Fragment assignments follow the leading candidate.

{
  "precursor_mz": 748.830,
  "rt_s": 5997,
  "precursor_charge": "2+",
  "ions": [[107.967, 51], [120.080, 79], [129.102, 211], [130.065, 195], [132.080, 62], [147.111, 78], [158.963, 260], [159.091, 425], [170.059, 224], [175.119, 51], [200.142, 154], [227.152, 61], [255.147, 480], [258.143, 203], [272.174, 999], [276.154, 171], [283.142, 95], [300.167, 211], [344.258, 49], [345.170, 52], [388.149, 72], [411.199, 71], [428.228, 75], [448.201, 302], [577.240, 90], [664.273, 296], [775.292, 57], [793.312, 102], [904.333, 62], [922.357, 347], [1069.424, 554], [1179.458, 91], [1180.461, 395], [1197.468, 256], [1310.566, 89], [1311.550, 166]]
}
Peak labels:
147.111: y1
276.154: y2
448.201: y4
577.240: y5
664.273: y6
793.312: y7
922.357: y8
1069.424: y9
1197.468: y10
1310.566: y11
300.167: b2
428.228: b3
129.102: y1-H2O
258.143: y2-H2O
775.292: y7-H2O
388.149: y7-H2O++
904.333: y8-H2O
1179.458: y10-H2O
1180.461: y10-NH3
411.199: b3-NH3
272.174: a2
120.080: imm F
159.091: imm W
Proposed peptides: {"WLQFEESEGDEK": "very strong, 99%"}
Modified residues: none
Theoretical neutral mass: 1495.6467 Da
Share of listed intensity explained: 73%
Backbone bonds with an ion: 10 of 11
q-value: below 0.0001
Taxon: Saccharomyces cerevisiae
Stretches of unproven order: G9-D10

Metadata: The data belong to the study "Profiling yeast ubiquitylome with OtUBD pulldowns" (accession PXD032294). Organism(s): Saccharomyces cerevisiae. Recorded for this sample: material: whole cell lysate, affinity pulldown eluate; medium: YPD; time: mid-exponential phase. Proteins were proteolysed with trypsin. The peptides were measured on Q Exactive.